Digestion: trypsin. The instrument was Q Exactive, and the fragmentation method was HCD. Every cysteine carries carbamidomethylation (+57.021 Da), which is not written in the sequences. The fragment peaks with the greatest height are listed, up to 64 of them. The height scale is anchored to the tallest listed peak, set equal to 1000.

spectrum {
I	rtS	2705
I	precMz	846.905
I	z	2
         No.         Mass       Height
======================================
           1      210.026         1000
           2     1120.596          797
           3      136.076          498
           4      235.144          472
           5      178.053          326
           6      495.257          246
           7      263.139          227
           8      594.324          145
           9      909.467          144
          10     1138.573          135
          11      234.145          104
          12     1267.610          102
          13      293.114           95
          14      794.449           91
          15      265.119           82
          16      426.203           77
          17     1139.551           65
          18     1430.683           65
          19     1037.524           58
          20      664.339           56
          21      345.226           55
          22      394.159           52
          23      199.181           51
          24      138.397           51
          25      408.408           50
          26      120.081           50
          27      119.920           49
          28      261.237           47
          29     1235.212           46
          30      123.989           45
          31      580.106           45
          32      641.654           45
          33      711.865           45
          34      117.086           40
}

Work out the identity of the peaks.
immonium F (120.08) | immonium Y (136.08) | y2 (234.15) | a2 (235.14) | b2 (263.14) | YE-CO internal (265.12) | YE internal (293.11) | YET internal (394.16) | b3 (426.20) | y5 (495.26) | y6 (594.32) | y9 (909.47) | y10 (1037.52) | y11 (1138.57) | y12 (1267.61) | y13 (1430.68)

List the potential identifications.
- YVYETQDTVVGGFSK - 99%

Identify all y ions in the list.
y2, y5, y6, y9, y10, y11, y12 and y13.

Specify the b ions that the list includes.
b2 and b3.

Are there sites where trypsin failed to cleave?
No missed sites.